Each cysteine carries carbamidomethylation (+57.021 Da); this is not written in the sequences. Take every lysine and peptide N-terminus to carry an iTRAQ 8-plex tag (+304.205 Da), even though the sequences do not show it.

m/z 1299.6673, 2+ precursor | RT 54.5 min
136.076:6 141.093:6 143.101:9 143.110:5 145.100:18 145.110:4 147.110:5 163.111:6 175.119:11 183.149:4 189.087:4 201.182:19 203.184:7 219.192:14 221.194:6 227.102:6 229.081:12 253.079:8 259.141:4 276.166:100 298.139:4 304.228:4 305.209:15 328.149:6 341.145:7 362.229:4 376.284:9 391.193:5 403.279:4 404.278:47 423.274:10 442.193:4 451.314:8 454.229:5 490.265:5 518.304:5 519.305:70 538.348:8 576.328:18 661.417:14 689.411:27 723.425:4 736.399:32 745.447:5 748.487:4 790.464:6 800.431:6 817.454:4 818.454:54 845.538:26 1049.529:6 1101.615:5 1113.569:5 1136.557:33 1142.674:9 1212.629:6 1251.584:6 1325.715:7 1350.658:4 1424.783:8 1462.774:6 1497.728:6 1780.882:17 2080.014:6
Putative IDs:
- VDGLEPSVFVDSPTDFVVDTR - 0.99
Elemental formula: C109[13C]7H180N27[15N]O39; Calculated monoisotopic mass: 2597.3168 Da; Mass error: +1.3 ppm; From protein: Putative filamin-A isoform X3 (C7M84_021887, A0A423U897); Location: 721-741; Species: Penaeus vannamei; Residues the ladder does not order: P6-V8, P13-D15, F16-V17
Peak assignments: 175.119: y1, 276.166: y2, 391.193: y3, 490.265: y4, 736.399: y6, 1049.529: y9, 1136.557: y10, 1251.584: y11, 1350.658: y12, 1497.728: y13, 1780.882: y16, 2080.014: y19, 404.278: b1, 519.305: b2, 576.328: b3, 689.411: b4, 818.454: b5, 1101.615: b8, 1462.774: b11, 259.141: y2-17, 376.284: a1, 661.417: a4, 790.464: a5, 227.102: int. EP

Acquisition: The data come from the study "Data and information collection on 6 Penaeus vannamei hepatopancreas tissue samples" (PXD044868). The sample is from Penaeus vannamei. Conditions of this sample: material: hepatopancreas; treatment: white spot syndrome virus infection; time: 12 h post infection. Cleavage enzyme: trypsin. Measurements were performed with Q Exactive HF as the instrument.